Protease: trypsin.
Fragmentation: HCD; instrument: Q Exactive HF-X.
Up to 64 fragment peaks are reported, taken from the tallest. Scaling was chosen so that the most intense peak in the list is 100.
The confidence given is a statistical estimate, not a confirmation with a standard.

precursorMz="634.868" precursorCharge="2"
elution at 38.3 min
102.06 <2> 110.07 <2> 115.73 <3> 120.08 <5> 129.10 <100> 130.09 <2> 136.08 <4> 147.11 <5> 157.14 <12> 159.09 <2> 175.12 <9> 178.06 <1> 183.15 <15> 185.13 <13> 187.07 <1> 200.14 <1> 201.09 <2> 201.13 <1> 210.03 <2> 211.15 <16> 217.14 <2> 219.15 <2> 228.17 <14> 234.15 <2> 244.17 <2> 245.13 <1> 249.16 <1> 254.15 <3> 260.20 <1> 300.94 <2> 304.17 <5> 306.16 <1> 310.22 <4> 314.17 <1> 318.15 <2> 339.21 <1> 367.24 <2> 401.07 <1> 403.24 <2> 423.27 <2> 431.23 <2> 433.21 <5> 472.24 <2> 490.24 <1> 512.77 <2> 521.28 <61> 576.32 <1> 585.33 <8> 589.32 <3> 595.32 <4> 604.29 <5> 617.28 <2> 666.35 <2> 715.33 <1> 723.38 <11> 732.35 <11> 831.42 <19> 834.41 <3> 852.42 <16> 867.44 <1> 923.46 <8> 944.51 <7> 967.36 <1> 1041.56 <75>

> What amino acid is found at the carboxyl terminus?
Arginine (R)

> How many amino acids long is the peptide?
Residues: 10.

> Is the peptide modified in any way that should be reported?
Modifications to report: none.

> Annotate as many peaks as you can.
102.06: immonium E | 159.09: immonium W | 175.12: y1 | 211.15: b2-NH3 | 228.17: b2 | 304.17: y2 | 310.22: int PLV | 490.24: y3 | 512.77: y8-NH3++ | 521.28: y8++ | 576.32: y9-H2O++ | 585.33: y9++ | 604.29: y4 | 715.33: y5-NH3 | 732.35: y5 | 831.42: y6 | 944.51: y7 | 1041.56: y8

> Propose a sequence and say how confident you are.
* VKPLVQNWER: firm

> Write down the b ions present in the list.
b2.

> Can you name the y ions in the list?
y1, y2, y3, y4, y5, y6, y7, y8 and y9.

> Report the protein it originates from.
Phosphate acyltransferase (plsX, A0AB35FZZ6, Leuconostoc gelidum), residues 42 to 51 (shared; other genes: 1).

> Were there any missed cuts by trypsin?
There are none.